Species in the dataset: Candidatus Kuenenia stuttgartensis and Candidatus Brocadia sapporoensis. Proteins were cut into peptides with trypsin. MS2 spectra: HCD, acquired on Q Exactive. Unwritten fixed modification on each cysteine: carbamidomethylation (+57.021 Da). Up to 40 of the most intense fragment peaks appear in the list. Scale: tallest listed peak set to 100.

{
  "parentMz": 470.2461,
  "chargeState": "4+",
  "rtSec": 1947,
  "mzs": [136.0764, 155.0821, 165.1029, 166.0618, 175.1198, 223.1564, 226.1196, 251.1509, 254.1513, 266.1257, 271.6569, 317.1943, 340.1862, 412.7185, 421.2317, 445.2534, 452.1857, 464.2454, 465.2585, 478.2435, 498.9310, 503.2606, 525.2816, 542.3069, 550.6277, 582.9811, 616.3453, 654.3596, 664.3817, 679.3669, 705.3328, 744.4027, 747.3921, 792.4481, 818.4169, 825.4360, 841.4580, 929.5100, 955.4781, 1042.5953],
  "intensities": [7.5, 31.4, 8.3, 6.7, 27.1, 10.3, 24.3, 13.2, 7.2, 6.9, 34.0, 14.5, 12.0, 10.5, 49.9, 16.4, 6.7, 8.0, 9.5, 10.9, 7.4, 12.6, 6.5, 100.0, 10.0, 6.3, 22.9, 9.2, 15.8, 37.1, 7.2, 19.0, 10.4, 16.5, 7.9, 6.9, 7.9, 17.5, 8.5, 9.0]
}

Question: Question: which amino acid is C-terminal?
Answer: R (arginine).

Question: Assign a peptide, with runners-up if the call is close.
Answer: MPGVGEHQIHIHPQAAR [0.99]

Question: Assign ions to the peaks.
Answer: 542.31 (y5), 679.37 (y6), 271.66 (y5 2+), 155.08 (int(PG)), 175.12 (y1), 226.12 (int(PQ)), 929.51 (y8), 792.45 (y7), 445.25 (y4), 317.19 (y3), 251.15 (int(IH)), 340.19 (y6 2+), 747.39 (y13 2+), 223.16 (int(IH-CO)), 550.63 (y15 3+), 465.26 (y8 2+), 654.36 (y11 2+), 1042.60 (y9), 254.15 (int(PGV)), 825.44 (y15 2+), 266.13 (int(HQ)), 525.28 (y5-NH3), 582.98 (y16 3+)